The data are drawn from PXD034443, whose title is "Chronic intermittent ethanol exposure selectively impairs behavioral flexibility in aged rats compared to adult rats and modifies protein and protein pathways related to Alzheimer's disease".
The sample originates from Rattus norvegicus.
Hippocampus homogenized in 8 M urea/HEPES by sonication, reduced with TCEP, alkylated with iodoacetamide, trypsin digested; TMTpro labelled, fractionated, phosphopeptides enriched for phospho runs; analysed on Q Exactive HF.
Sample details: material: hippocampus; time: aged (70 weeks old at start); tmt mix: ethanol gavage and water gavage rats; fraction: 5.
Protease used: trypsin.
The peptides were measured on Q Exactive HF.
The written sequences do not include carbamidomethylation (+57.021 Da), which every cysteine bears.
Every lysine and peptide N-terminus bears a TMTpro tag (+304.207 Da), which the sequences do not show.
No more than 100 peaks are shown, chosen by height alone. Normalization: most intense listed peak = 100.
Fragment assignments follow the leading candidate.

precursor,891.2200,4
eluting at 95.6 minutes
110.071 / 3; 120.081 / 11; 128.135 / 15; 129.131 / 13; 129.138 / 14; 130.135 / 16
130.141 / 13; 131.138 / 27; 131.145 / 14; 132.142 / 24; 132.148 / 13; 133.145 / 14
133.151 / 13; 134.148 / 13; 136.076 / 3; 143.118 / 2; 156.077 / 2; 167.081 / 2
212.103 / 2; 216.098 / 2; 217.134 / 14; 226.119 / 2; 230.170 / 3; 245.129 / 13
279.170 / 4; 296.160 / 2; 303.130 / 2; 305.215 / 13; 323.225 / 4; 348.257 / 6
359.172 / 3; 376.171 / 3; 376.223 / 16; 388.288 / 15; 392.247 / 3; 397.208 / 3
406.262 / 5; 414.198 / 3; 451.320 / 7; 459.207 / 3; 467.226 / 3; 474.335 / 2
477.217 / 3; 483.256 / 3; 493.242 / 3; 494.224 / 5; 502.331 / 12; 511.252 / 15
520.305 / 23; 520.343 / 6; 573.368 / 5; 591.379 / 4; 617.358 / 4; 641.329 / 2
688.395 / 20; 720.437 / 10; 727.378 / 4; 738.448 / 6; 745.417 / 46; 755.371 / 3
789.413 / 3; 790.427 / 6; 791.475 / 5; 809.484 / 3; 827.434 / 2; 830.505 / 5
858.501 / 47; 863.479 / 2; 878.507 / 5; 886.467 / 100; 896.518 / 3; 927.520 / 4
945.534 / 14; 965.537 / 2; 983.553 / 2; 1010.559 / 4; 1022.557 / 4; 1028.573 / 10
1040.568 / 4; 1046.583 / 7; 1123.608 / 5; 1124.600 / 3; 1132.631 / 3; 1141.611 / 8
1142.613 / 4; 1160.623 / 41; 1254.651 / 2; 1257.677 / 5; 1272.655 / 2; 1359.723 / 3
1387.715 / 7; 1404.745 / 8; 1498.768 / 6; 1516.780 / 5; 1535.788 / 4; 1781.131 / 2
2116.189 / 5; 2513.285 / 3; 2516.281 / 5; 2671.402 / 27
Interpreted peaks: 279.17 y2+ +FL, 376.22 y3+ +P, 789.41 y7+, 886.47 y8+ +P, 2516.28 y21+, 392.25 b1+ +S, 520.31 b2+ +Q, 617.36 b3+ +P, 688.40 b4+ +A, 745.42 b5+ +G, 858.50 b6+ +I, 945.53 b7+ +S, 1046.58 b8+ +T, 1160.62 b9+ +N, 1257.68 b10+ +P, 1404.75 b11+ +F, 1535.79 b12+ +M, 927.52 b7-H2O+, 1028.57 b8-H2O+, 1387.72 b11-NH3+, 830.51 a6+, 1132.63 a9+, 212.10 int. NP, 216.10 int. TN, 217.13 int. PF-CO, 226.12 int. QP, 245.13 int. PF, 296.16 int. PPT, 303.13 int. STN, 359.17 int. NPF, 376.17 int. PFM, 397.21 int. PPTT, 414.20 int. PTTN, 477.22 int. PFMT, 502.33 int. SK-H2O, 511.25 int. PPTTN, 520.34 int. SK, 573.37 int. ASK-H2O, 591.38 int. ASK, 738.45 int. FASK, 120.08 imm. F, 305.22 cleaved tag, 128.14 reporter ion, 129.13 reporter ion, 129.14 reporter ion, 130.14 reporter ion, 130.14 reporter ion, 131.14 reporter ion, 131.15 reporter ion, 132.14 reporter ion, 132.15 reporter ion, 133.15 reporter ion, 133.15 reporter ion, 134.15 reporter ion
Possible identities:
1) SQPAGISTNPFMTGSSAFASKPPTTNPFL (very strong)
Modified residues: only the fixed ones | Molecular formula: C148[13C]14H251N35[15N]4O48S | Cleavages seen: 16 of 28 | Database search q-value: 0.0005 | From protein: ArfGAP with FG repeats 2 (Agfg2, A0A8I6GAX8) | Protein positions: 458-486 | Taxon: Rattus norvegicus | Measured neutral mass: 3560.851 Da